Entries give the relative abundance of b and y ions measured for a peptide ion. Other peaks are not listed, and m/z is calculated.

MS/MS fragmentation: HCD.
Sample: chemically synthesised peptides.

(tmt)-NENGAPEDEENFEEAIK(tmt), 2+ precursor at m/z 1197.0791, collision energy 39
• 1833.761|1 (b14)
• 1806.859|2 (y14)
• 1678.801|10 (y12)
• 1575.676|2 (b12)
• 1452.706|4 (y10)
• 1428.608|7 (b11)
• 1337.679|10 (y9)
• 1314.565|6 (b10)
• 1208.636|6 (y8)
• 1185.522|7 (b9)
• 1079.593|11 (y7)
• 1056.479|27 (b8)
• 965.551|11 (y6)
• 941.453|10 (b7)
• 818.482|14 (y5)
• 812.410|2 (b6)
• 715.357|95 (b5)
• 689.440|25 (y4)
• 669.343|2 (y9²⁺)
• 644.320|67 (b4)
• 587.299|34 (b3)
• 560.397|45 (y3)
• 489.360|36 (y2)
• 473.256|43 (b2)
• 376.276|100 (y1)
• 344.213|37 (b1)

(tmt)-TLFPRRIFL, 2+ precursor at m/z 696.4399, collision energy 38
• 1061.662|4 (y8)
• 948.578|4 (y7)
• 844.524|3 (b5)
• 801.509|7 (y6)
• 688.423|100 (b4)
• 630.893|13 (b8²⁺)
• 591.370|21 (b3)
• 557.358|3 (b7²⁺)
• 548.355|9 (y4)
• 531.335|2 (y8²⁺)
• 500.816|13 (b6²⁺)
• 474.793|2 (y7²⁺)
• 444.302|11 (b2)
• 422.766|2 (b5²⁺)
• 331.218|11 (b1)
• 279.170|3 (y2)
• 132.102|1 (y1)

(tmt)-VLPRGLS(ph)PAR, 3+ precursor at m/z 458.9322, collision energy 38
• 600.839|1 (b9²⁺)
• 565.320|2 (b8²⁺)
• 442.323|59 (b2)
• 433.295|14 (b6²⁺)
• 376.753|15 (b5²⁺)
• 348.242|29 (b4²⁺)
• 343.209|69 (y3)
• 329.239|35 (b1)
• 246.156|3 (y2)
• 175.119|100 (y1)
• 172.108|2 (y3²⁺)

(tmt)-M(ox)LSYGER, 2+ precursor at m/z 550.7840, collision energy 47
• 724.362|22 (y6)
• 611.278|20 (y5)
• 577.322|4 (b3)
• 524.246|24 (y4)
• 490.290|3 (b2)
• 377.206|8 (b1)
• 361.183|9 (y3)
• 304.162|4 (y2)
• 175.119|100 (y1)

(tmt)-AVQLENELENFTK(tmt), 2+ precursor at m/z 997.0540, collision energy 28
• 1465.774|25 (y10)
• 1352.690|25 (y9)
• 1255.673|25 (b9)
• 1223.647|25 (y8)
• 1126.631|25 (b8)
• 980.561|25 (y6)
• 867.477|25 (y5)
• 770.461|50 (b5)
• 738.435|25 (y4)
• 641.418|50 (b4)
• 528.334|75 (b3)
• 477.323|25 (y2)
• 400.276|75 (b2)
• 376.276|100 (y1)
• 301.207|50 (b1)

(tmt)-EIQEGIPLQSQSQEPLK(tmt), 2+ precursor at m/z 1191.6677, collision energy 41
• 1483.832|2 (y11)
• 1273.695|1 (y9)
• 1145.636|3 (y8)
• 1109.640|2 (b8)
• 1058.604|1 (y7)
• 996.556|1 (b7)
• 930.546|6 (y6)
• 899.504|22 (b6)
• 843.514|3 (y5)
• 786.419|79 (b5)
• 742.420|2 (y11²⁺)
• 729.398|36 (b4)
• 715.455|9 (y4)
• 600.355|38 (b3)
• 586.413|76 (y3)
• 489.360|6 (y2)
• 472.297|43 (b2)
• 376.276|62 (y1)
• 359.213|100 (b1)

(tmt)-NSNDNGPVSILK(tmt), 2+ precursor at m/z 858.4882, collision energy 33
• 1372.763|7 (y11)
• 1340.701|17 (b11)
• 1285.731|7 (y10)
• 1227.617|16 (b10)
• 1171.688|7 (y9)
• 1114.533|17 (b9)
• 1056.661|48 (y8)
• 1027.501|23 (b8)
• 942.619|28 (y7)
• 928.432|4 (b7)
• 885.597|23 (y6)
• 831.379|29 (b6)
• 788.544|3 (y5)
• 774.358|33 (b5)
• 689.476|45 (y4)
• 660.315|100 (b4)
• 602.444|21 (y3)
• 545.288|16 (b3)
• 489.360|57 (y2)
• 431.245|16 (b2)
• 376.276|87 (y1)
• 344.213|33 (b1)

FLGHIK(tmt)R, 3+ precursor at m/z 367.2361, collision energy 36
• 476.816|55 (y6²⁺)
• 420.274|100 (y5²⁺)
• 391.764|11 (y4²⁺)
• 323.234|15 (y3²⁺)
• 266.692|7 (y2²⁺)
• 261.160|2 (b2)
• 175.119|55 (y1)

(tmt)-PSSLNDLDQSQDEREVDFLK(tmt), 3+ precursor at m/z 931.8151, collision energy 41
• 1199.611|4 (b9)
• 1090.537|5 (y16²⁺)
• 1079.509|4 (b17²⁺)
• 1071.552|20 (b8)
• 979.566|7 (y6)
• 956.525|7 (b7)
• 861.947|8 (y12²⁺)
• 850.524|11 (y5)
• 843.441|52 (b6)
• 751.455|18 (y4)
• 728.414|17 (b5)
• 636.428|59 (y3)
• 632.859|25 (y8²⁺)
• 614.371|20 (b4)
• 568.337|10 (y7²⁺)
• 501.287|37 (b3)
• 489.360|23 (y2)
• 414.255|29 (b2)
• 376.276|100 (y1)

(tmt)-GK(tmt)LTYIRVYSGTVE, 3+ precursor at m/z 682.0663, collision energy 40
• 1400.742|4 (y12)
• 1287.658|5 (y11)
• 1186.610|5 (y10)
• 1134.729|3 (b6)
• 1023.547|3 (y9)
• 1021.645|4 (b5)
• 949.069|3 (b13²⁺)
• 910.463|4 (y8)
• 899.535|26 (b12²⁺)
• 879.504|8 (y13²⁺)
• 849.011|26 (b11²⁺)
• 820.500|11 (b10²⁺)
• 776.984|4 (b9²⁺)
• 757.534|3 (b3)
• 695.453|4 (b8²⁺)
• 645.919|15 (b7²⁺)
• 644.450|4 (b2)
• 567.868|35 (b6²⁺)
• 511.326|65 (b5²⁺)
• 492.230|1 (y5)
• 429.794|36 (b4²⁺)
• 379.270|15 (b3²⁺)
• 322.728|18 (b2²⁺)
• 287.192|11 (b1)
• 247.129|51 (y2)
• 148.060|100 (y1)